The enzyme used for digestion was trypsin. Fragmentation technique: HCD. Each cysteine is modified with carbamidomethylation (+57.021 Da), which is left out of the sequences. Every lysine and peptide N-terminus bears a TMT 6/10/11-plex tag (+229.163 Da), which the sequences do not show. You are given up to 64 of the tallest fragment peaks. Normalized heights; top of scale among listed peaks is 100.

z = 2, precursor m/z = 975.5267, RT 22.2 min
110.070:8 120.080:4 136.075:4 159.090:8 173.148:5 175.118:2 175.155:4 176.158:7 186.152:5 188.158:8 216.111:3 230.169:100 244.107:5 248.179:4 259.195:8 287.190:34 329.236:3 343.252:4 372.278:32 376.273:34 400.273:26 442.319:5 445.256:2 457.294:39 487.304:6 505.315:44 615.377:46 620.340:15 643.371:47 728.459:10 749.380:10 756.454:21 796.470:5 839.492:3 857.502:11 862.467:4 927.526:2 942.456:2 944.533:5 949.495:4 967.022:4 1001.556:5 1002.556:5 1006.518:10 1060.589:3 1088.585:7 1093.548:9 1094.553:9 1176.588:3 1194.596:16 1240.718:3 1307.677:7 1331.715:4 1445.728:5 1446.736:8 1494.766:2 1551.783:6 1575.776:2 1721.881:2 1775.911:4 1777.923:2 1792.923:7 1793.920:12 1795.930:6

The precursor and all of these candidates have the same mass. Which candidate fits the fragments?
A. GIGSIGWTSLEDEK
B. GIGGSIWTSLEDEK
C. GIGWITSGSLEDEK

The answer is C. How many b and y ions does each candidate match? 12 for A, 12 for B and 20 for C.

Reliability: confident
Identified fragments:
| m/z | ion |
|---|---|
| 159.090 | imm(W) |
| 216.111 | int GW-CO |
| 230.169 | whole tag |
| 244.107 | int GW |
| 259.195 | a1+ |
| 287.190 | b1+ |
| 372.278 | a2+ |
| 376.273 | y1+ |
| 400.273 | b2+ |
| 457.294 | b3+ |
| 487.304 | y2-H2O+ |
| 505.315 | y2+ |
| 615.377 | a4+ |
| 620.340 | y3+ |
| 643.371 | b4+ |
| 728.459 | a5+ |
| 749.380 | y4+ |
| 756.454 | b5+ |
| 839.492 | b6-H2O+ |
| 857.502 | b6+ |
| 862.467 | y5+ |
| 944.533 | b7+ |
| 949.495 | y6+ |
| 1001.556 | b8+ |
| 1002.556 | b8+ 13C |
| 1006.518 | y7+ |
| 1060.589 | a9+ |
| 1088.585 | b9+ |
| 1093.548 | y8+ |
| 1094.553 | y8+ 13C |
| 1176.588 | y9-H2O+ |
| 1194.596 | y9+ |
| 1307.677 | y10+ |
| 1445.728 | b12+ |
| 1446.736 | b12+ 13C |